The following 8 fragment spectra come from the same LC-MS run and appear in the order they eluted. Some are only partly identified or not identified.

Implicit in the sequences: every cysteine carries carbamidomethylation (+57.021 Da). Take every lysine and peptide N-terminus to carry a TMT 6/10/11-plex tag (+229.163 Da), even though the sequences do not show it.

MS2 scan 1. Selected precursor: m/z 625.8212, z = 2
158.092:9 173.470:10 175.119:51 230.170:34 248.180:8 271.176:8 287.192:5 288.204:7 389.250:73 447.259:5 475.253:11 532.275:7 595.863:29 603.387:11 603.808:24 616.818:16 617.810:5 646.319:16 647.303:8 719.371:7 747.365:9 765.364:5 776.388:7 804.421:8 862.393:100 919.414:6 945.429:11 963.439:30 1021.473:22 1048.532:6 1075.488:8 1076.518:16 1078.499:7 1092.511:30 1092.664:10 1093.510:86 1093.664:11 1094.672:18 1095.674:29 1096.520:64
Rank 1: GGMGNTN[+0.9840]TLR
Probability correct: 0.99
Monoisotopic mass: 1249.6288 Da; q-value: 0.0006
Assignments: b(7) = 862.393 | y(3) = 389.250 | y(1) = 175.119 | intact tag = 230.170 | b(8) = 963.439 | precursor-H2O²⁺ = 616.818 | b(5) = 646.319 | b(9) = 1076.518 | b(3) = 475.253 | b(8)-H2O = 945.429 | y(1)-NH3 = 158.092 | b(6) = 747.365 | y(2)-NH3 = 271.176 | y(7) = 776.388 | b(4) = 532.275 | y(6) = 719.371 | y(2) = 288.204 | a(9) = 1048.532 | b(1) = 287.192 | a(3) = 447.259

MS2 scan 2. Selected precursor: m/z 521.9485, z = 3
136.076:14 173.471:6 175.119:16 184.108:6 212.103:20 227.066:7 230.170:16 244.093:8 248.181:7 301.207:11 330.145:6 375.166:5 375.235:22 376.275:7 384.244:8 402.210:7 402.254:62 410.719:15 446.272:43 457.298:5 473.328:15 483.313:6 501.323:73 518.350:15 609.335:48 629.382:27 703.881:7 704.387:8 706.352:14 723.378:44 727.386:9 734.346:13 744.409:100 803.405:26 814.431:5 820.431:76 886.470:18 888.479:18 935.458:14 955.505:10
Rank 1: ATVQDPNYATVR
Probability correct: 0.99
Monoisotopic mass: 1562.8256 Da; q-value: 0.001
Assignments: b(5) = 744.409 | y(7) = 820.431 | b(3) = 501.323 | b(2) = 402.254 | y(5) = 609.335 | y(6) = 723.378 | y(4) = 446.272 | b(4) = 629.382 | y(7)-NH3 = 803.405 | y(3) = 375.235 | PN internal = 212.103 | y(1) = 175.119 | intact tag = 230.170 | a(3) = 473.328 | y(7)²⁺ = 410.719 | Y immonium = 136.076 | y(6)-NH3 = 706.352 | y(8) = 935.458 | b(1) = 301.207 | b(7) = 955.505 | b(5)-NH3 = 727.386 | QD internal = 244.093 | b(2)-H2O = 384.244 | y(7)-NH3²⁺ = 402.210 | b(3)-H2O = 483.313 | PN-CO internal = 184.108 | PNY internal = 375.166

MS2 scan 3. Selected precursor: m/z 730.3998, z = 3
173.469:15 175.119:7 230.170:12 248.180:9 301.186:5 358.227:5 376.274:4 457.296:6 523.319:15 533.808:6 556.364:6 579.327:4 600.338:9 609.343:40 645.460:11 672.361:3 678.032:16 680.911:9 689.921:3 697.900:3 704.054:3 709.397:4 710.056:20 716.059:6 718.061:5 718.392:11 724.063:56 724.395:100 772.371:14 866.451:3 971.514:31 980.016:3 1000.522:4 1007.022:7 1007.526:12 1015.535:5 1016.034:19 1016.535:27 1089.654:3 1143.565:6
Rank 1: GAVVWNDGDREDLKR via the M+1 peak
Probability correct: 0.99
Monoisotopic mass: 2187.1802 Da; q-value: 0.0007
Assignments: precursor-NH3³⁺ = 724.395 | precursor-H2O³⁺ = 724.063 | y(8)²⁺ = 609.343 | b(7) = 971.514 | y(6)²⁺ = 523.319 | b(12)²⁺ = 772.371 | intact tag = 230.170 | y(3) = 645.460 | y(8)-H2O²⁺ = 600.338 | y(1) = 175.119 | b(9) = 1143.565 | b(4) = 556.364 | b(3) = 457.296 | b(2) = 358.227 | y(12)²⁺ = 866.451

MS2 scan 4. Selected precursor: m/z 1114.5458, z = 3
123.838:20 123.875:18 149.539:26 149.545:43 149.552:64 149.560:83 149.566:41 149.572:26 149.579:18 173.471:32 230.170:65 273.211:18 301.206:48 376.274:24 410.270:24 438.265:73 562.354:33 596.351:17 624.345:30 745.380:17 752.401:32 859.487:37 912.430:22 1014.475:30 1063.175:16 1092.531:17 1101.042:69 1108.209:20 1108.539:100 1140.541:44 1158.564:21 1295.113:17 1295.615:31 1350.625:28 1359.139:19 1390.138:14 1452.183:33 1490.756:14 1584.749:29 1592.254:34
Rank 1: AHWQCLDNNNQQLWQCRPAEWK via the M+1 peak
Probability correct: 0.99
Monoisotopic mass: 3339.6184 Da; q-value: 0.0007
Assignments: precursor-NH3³⁺ = 1108.539 | b(2) = 438.265 | y(15)²⁺ = 1101.042 | intact tag = 230.170 | b(1) = 301.206 | b(7) = 1140.541 | y(5) = 859.487 | y(2) = 562.354 | y(20)²⁺ = 1452.183 | b(4) = 752.401 | y(18)²⁺ 13C = 1295.615 | b(3) = 624.345 | b(9)-H2O = 1350.625 | a(2) = 410.270 | y(1) = 376.274 | b(5) = 912.430 | y(16)²⁺ = 1158.564 | precursor-H2O³⁺ = 1108.209 | y(19)²⁺ = 1359.139 | a(1) = 273.211 | y(15)-NH3²⁺ = 1092.531 | y(18)²⁺ = 1295.113 | y(9)²⁺ = 745.380 | a(3) = 596.351 | b(20)²⁺ = 1390.138

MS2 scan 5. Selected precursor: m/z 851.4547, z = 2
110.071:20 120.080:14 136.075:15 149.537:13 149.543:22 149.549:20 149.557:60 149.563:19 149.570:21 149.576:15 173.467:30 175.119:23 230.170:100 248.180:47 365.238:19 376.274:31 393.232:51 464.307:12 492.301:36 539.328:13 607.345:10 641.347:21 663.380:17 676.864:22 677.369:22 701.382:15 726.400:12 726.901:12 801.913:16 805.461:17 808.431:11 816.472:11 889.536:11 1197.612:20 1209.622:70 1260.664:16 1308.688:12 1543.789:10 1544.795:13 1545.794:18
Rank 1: YVPTTGTYPLGFR via the M+1 peak
Probability correct: 0.30
Assignments: intact tag = 230.170 | b(9) = 1209.622 | b(1) = 393.232 | b(2) = 492.301 | y(1) = 175.119 | a(1) = 365.238 | Y immonium = 136.075 | F immonium = 120.080 | a(2) = 464.307 | y(12) = 1308.688

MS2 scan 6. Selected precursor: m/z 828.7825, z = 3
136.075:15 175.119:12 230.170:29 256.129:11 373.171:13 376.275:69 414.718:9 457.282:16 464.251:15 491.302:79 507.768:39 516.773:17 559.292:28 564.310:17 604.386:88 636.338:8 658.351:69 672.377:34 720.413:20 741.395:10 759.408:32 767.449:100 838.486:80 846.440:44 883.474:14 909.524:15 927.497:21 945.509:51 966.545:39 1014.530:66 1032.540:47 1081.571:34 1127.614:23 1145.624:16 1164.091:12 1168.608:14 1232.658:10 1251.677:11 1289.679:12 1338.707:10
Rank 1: VDDISSVSISGLDGAAYIDK via the M+1 peak
Probability correct: 0.99
Monoisotopic mass: 2482.3208 Da; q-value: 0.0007
Assignments: y(4) = 767.449 | y(3) = 604.386 | y(5) = 838.486 | y(2) = 491.302 | y(1) = 376.275 | b(8)-H2O = 1014.530 | b(7) = 945.509 | b(8) = 1032.540 | b(6) = 846.440 | y(7) = 966.545 | y(8) = 1081.571 | b(4) = 672.377 | b(5) = 759.408 | intact tag = 230.170 | b(3) = 559.292 | b(9)-H2O = 1127.614 | b(7)-H2O = 927.497 | b(9) = 1145.624 | y(6) = 909.524 | Y immonium = 136.075 | SGLD internal = 373.171 | b(11) = 1289.679 | y(10) = 1251.677 | b(10) = 1232.658 | b(5)-H2O = 741.395 | y(11) = 1338.707

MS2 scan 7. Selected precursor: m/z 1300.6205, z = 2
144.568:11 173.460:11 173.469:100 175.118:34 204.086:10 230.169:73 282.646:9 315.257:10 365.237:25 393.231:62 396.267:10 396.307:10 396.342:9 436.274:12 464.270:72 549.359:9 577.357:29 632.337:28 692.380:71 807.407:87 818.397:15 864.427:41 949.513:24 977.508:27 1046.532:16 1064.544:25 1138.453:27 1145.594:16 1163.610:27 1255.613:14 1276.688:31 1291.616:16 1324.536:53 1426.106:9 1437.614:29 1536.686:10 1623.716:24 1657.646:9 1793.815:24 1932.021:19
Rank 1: YAIDN[+0.9840]GISVIWCCGESLQER
Probability correct: 0.99
Monoisotopic mass: 2599.2250 Da; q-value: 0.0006
Assignments: b(5) = 807.407 | intact tag = 230.169 | b(2) = 464.270 | b(4) = 692.380 | b(1) = 393.231 | y(10) = 1324.536 | b(6) = 864.427 | y(1) = 175.118 | b(10) = 1276.688 | y(11) = 1437.614 | b(3) = 577.357 | y(5) = 632.337 | y(9) = 1138.453 | b(7) = 977.508 | b(9) = 1163.610 | a(1) = 365.237 | b(8) = 1064.544 | a(7) = 949.513 | y(13) = 1623.716 | y(15) = 1793.815 | b(9)-H2O = 1145.594 | precursor-H2O²⁺ = 1291.616 | b(8)-H2O = 1046.532 | y(7) = 818.397 | a(2) = 436.274 | y(12) = 1536.686 | a(3) = 549.359

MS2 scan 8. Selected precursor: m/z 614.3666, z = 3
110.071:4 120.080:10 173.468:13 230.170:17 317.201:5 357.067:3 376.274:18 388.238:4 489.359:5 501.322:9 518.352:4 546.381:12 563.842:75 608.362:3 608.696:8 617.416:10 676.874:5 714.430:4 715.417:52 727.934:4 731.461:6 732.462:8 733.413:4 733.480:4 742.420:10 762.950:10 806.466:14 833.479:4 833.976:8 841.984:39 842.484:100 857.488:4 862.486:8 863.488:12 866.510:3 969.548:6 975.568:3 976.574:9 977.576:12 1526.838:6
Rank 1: no confident match

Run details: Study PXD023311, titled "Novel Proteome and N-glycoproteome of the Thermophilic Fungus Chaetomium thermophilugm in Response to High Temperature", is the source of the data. The specimen is from Thermochaetoides thermophila. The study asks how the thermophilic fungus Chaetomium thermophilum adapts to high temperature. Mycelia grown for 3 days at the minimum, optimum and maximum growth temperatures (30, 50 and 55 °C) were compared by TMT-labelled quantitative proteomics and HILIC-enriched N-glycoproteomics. Conditions of this sample: strain: CGMCC 3.17990; material: mycelium; medium: CCM medium; time: 3 days growth; temperature: 30, 50 and 55 °C mixed in one TMT set; fraction: 15. Proteolysis: trypsin. Data were collected with HCD fragmentation on Q Exactive Plus.